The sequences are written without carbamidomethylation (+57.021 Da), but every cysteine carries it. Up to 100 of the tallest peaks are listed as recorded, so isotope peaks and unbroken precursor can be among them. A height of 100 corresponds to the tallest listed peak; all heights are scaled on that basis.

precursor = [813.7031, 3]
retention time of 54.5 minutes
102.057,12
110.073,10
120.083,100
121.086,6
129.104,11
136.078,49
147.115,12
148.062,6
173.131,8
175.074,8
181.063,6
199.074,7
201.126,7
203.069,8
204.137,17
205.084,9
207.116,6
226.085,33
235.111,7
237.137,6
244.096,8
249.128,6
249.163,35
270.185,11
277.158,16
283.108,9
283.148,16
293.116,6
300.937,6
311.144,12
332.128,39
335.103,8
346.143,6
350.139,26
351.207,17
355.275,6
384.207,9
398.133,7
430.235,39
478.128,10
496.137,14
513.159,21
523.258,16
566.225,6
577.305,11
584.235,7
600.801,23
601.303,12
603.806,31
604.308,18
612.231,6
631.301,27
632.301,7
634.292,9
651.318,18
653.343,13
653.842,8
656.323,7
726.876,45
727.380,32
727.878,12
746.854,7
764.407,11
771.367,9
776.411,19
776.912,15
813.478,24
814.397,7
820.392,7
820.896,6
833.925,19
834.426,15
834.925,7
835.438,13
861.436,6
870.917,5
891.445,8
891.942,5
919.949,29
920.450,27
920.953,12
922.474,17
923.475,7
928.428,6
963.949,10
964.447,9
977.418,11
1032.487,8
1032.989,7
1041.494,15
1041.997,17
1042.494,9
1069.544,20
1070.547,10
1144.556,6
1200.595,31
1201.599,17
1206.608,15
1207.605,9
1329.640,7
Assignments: y1 +K = 147.115 | y2 +G = 204.137 | y4 +PE = 430.235 | y5 +F = 577.305 | y7 +HF = 861.436 | y10 +PNQ = 1200.595 | y10^2+ = 600.801 | y11 +E = 1329.640 | y12^2+ +Y = 746.854 | y13^2+ +F = 820.392 | y14^2+ +T = 870.917 | y15^2+ +D = 928.428 | y16^2+ +A = 963.949 | b2 +DS = 203.069 | b3 +F = 350.139 | y1-H2O = 129.104 | y11-H2O^2+ = 656.323 | b3-H2O = 332.128 | a2 = 175.074 | internal PNQHFF = 771.367 | immonium E = 102.057 | immonium H = 110.073 | immonium F = 120.083 | immonium Y = 136.078 | immonium F iso1 = 121.086 | y10^2+ iso1 = 601.303 | y13^2+ iso1 = 820.896 | y16^2+ iso1 = 964.447 | y10 iso1 = 1201.599
Possible peptides: {"DSFYADTFYEPNQHFFPEGK": "confident"}
Modified residues: none
Calculated mass: 2438.0491 Da
Precursor mass error: +15.7 ppm
Cleavages seen: 14 of 19
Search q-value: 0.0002
Species: Carnobacterium maltaromaticum

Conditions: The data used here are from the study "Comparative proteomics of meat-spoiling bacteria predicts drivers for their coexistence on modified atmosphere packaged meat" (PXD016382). The proteins underwent trypsin digestion. Mass spectrometer: Q Exactive HF-X. Fragmentation method: HCD.